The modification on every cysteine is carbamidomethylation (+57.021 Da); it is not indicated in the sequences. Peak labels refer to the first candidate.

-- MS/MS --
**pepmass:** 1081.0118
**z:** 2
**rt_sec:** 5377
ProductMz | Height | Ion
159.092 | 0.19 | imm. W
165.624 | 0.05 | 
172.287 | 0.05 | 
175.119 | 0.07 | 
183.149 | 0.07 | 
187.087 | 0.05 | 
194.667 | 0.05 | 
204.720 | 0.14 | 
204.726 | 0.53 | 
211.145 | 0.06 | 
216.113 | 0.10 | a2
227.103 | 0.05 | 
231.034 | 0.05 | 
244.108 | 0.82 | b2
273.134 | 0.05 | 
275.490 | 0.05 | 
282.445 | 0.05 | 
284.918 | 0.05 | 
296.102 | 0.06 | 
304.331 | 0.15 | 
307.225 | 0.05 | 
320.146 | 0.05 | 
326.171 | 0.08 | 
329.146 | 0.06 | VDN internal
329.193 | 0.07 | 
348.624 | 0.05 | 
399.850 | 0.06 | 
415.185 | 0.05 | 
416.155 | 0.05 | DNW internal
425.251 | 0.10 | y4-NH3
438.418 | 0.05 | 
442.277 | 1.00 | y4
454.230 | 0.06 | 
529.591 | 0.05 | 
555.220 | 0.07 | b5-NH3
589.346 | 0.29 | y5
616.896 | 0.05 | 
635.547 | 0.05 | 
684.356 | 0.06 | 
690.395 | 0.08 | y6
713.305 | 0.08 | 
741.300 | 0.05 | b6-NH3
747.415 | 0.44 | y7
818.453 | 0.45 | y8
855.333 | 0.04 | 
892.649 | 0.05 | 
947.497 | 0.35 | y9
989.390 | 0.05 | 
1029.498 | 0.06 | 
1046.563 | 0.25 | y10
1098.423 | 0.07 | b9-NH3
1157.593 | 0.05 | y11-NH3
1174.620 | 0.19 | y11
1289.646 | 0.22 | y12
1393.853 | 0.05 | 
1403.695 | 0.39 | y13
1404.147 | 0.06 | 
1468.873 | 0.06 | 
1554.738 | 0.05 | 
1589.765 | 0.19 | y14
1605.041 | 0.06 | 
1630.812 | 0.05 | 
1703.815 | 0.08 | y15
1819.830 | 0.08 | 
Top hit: GWVDNWNDQVEAGTFPGRI, high, 99%
PTMs: none | Elemental formula: C97H137N27O30 | Explained intensity: 65% | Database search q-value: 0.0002 | Neutral mass: 2160.009 Da | Order taken from the database: G1-W2, V3-D4, P16-I19

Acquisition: Proteins were cut into peptides with trypsin. MS/MS acquired on Q Exactive.